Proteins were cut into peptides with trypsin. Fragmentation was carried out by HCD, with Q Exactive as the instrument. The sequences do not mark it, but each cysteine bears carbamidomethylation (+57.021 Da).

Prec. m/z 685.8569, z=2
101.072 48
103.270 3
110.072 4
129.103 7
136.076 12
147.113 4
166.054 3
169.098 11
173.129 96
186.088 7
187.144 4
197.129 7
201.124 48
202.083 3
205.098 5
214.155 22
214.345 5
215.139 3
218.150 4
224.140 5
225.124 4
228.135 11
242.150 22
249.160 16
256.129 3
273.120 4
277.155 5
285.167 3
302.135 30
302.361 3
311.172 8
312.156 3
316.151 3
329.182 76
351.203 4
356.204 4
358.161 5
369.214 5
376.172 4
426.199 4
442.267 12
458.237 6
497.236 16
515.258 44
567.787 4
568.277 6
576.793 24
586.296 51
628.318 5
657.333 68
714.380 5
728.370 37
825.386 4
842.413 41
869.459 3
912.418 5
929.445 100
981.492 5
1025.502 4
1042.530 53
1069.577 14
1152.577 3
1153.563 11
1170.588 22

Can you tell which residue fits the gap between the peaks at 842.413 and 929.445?
Difference 87.032, in line with serine (S) (residue mass 87.032).

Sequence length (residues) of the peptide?
The peptide has 14 residues.

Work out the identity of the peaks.
101.072	Q immonium
169.098	int PA
173.129	a2+
186.088	int NA
201.124	b2+
202.083	int SN
214.155	int QL-CO
228.135	int VQ
242.150	int QL
273.120	int SNA
285.167	int AGR
302.135	y3+
311.172	b3-H2O+
312.156	b3-NH3+
329.182	b3+
356.204	int AAGR
442.267	b4+
458.237	y4+
515.258	y5+
576.793	y12-H2O++
586.296	y6+
657.333	y7+
714.380	b7+
728.370	y8+
825.386	y9-NH3+
842.413	y9+
912.418	y10-NH3+
929.445	y10+
1025.502	y11-NH3+
1042.530	y11+
1069.577	b11+
1152.577	y12-H2O+
1153.563	y12-NH3+
1170.588	y12+

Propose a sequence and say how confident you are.
TVQLSNAAAGRPAD, probability 99%

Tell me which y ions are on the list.
y3, y4, y5, y6, y7, y8, y9, y10, y11 and y12.